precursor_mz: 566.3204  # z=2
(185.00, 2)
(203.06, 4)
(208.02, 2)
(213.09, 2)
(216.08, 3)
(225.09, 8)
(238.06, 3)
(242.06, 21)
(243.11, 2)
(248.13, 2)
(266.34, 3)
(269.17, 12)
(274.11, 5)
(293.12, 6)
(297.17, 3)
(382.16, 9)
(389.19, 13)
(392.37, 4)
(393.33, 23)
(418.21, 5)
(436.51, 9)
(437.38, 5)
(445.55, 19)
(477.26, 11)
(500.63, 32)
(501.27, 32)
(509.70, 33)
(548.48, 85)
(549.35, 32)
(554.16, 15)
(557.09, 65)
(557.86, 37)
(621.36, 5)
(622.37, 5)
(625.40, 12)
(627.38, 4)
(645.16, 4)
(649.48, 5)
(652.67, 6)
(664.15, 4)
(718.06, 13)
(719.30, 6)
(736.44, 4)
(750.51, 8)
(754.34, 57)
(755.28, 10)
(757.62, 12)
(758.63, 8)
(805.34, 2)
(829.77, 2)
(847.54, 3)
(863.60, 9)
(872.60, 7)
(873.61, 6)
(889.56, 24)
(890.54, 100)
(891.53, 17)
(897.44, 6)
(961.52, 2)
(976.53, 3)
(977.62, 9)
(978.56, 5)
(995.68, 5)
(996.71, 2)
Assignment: IQK(+8.01)ENEINK(+8.01)
Confidence in the match: 99%
Modifications: a heavy SILAC label on K3 and a heavy SILAC label on K9
Chemical formula: C35[13C]12H82N10[15N]4O17
Share of listed intensity explained: 45%
Bonds covered: 8 of 8
Explained peaks: b2-17 (225.09) | b2 (242.06) | y2 (269.17) | y3 (382.16) | y8^2 (509.70) | precursor-18^2 (557.09) | b5 (621.36) | y5 (625.40) | y6-18 (736.44) | b6 (750.51) | y6 (754.34) | y6+i (755.28) | b7 (863.60) | y7-18 (872.60) | y7 (890.54) | y7+i (891.53) | b8 (977.62) | b8+i (978.56)

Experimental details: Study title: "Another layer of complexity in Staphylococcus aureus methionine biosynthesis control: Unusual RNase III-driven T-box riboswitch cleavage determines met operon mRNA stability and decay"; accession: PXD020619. Sample: Staphylococcus aureus subsp. aureus str. Newman. Sample conditions: strain: Newman; material: cells; medium: chemically defined medium without methionine; treatment: methionine addition after methionine deprivation; dose: 10 mM methionine. Proteolysis was carried out with trypsin. Low-resolution MS/MS; allow 0.5 m/z on fragment masses.